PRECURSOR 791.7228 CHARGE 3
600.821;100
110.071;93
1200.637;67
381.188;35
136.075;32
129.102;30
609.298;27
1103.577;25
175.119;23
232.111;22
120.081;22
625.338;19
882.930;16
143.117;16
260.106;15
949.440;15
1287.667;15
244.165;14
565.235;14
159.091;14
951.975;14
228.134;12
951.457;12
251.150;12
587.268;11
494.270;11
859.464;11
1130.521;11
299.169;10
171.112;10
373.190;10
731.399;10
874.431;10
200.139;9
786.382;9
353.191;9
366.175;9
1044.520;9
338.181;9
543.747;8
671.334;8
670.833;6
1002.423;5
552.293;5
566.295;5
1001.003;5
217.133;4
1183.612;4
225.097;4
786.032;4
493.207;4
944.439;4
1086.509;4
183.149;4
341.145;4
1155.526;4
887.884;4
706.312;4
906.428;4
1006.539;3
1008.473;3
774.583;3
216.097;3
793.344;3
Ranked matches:
- [Carbamyl]-SLHLDPENHSPPFQTINVER: 99%
Modifications: carbamylation on the N-terminus
Matched intensity: 65%
Species: Homo sapiens
Stretches of unproven order: S1-H3, P6-N8, T15-E19
Interpreted peaks:
600.821;100 "y10++"
110.071;93 "imm(H)"
1200.637;67 "y10"
381.188;35 "b3"
136.075;32 "?"
129.102;30 "?"
609.298;27 "b5"
1103.577;25 "y9"
175.119;23 "y1"
232.111;22 "?"
120.081;22 "imm(F)"
625.338;19 "?"
882.930;16 "y15++"
143.117;16 "?"
260.106;15 "?"
949.440;15 "b8"
1287.667;15 "y11"
244.165;14 "?"
565.235;14 "int(PENHS)"
159.091;14 "?"
951.975;14 "?"
228.134;12 "int(IN)"
951.457;12 "?"
251.150;12 "int(LH)"
587.268;11 "b10++"
494.270;11 "b4"
859.464;11 "y7"
1130.521;11 "?"
299.169;10 "?"
171.112;10 "?"
373.190;10 "int(PFQ)"
731.399;10 "y6"
874.431;10 "y15-NH3++"
200.139;9 "int(IN-CO)"
786.382;9 "?"
353.191;9 "a3"
366.175;9 "int(HLD)"
1044.520;9 "?"
338.181;9 "?"
543.747;8 "b9++"
671.334;8 "?"
670.833;6 "?"
1002.423;5 "?"
552.293;5 "y9++"
566.295;5 "?"
1001.003;5 "?"
217.133;4 "?"
1183.612;4 "y10-NH3"
225.097;4 "int(HS)"
786.032;4 "?"
493.207;4 "?"
944.439;4 "?"
1086.509;4 "b9"
183.149;4 "?"
341.145;4 "int(PEN)"
1155.526;4 "b10-H2O"
887.884;4 "?"
706.312;4 "?"
906.428;4 "?"
1006.539;3 "y8"
1008.473;3 "?"
774.583;3 "?"
216.097;3 "?"
793.344;3 "?"

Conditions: Sample species: Homo sapiens. The study characterises the normal human urinary proteome and endogenous peptidome as a reference for biomarker discovery. Urine from six healthy individuals was separated by ultrafiltration into a protein fraction and an endogenous peptide fraction, which were each fractionated and analysed by LC-MS/MS in duplicate injections. MS2 fragmentation method: HCD.